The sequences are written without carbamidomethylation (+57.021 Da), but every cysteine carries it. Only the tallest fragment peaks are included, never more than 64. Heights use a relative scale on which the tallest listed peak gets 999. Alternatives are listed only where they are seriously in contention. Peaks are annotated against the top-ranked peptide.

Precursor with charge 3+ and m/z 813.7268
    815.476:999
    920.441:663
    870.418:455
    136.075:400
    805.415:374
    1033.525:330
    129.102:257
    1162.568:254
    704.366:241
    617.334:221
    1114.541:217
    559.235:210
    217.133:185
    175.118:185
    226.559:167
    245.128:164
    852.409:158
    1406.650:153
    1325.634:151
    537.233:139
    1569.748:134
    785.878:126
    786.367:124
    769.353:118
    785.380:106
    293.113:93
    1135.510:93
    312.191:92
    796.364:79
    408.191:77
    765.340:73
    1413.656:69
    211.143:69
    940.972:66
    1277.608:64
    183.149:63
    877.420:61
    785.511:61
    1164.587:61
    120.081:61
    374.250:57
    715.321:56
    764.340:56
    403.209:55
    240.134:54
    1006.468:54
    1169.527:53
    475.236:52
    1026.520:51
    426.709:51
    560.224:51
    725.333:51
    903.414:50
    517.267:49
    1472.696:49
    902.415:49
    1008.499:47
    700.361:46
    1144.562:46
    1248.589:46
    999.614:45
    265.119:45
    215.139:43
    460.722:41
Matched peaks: 920.44 -> y9+, 870.42 -> b8+, 136.08 -> imm(Y), 805.42 -> y8+, 1033.53 -> y10+, 1162.57 -> y11+, 704.37 -> y7+, 617.33 -> y6+, 1114.54 -> b10+, 559.24 -> b5+, 217.13 -> int(PF-CO), 175.12 -> y1+, 245.13 -> int(PF), 852.41 -> b8-H2O+, 1406.65 -> b12+, 1325.63 -> y12+, 537.23 -> int(PFYE), 1569.75 -> y14+, 785.88 -> y14++ isotope, 785.38 -> y14++, 293.11 -> int(YE), 312.19 -> int(PLT), 408.19 -> int(PFY), 765.34 -> int(PFYEID), 211.14 -> int(PL), 940.97 -> y17++, 1277.61 -> b11+, 183.15 -> int(PL-CO), 120.08 -> imm(F), 374.25 -> y3+, 403.21 -> y8++, 240.13 -> b2-H2O+, 475.24 -> b9-H2O++, 426.71 -> b8-H2O++, 903.41 -> y9-NH3+, 517.27 -> y10++, 1472.70 -> y13+, 1144.56 -> y11-H2O+, 265.12 -> int(YE-CO), 215.14 -> int(LT), 460.72 -> y9++
Candidate: KEDGEPLTPFYEIDTSGGEAKR
ID confidence: near certain, 99%
Mods: none
Share of listed intensity explained: 69%
From protein: Dipeptidyl aminopeptidase/acylaminoacyl peptidase (Ferpe_1527, H9UDK2)
Observed mass: 2438.159 Da
Order taken from the database: K1-E5, P6-T8, G17-E19, A20-K21

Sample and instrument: This sample is of Fervidobacterium pennivorans DSM 9078 origin. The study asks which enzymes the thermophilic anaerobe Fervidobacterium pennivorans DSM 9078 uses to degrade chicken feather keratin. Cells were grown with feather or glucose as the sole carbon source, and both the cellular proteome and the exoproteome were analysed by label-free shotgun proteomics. Conditions of this sample: strain: DSM 9078; genome: CP003260. The protein sample was treated with trypsin for digestion. The experiment used Orbitrap Exploris 480 as its mass spectrometer.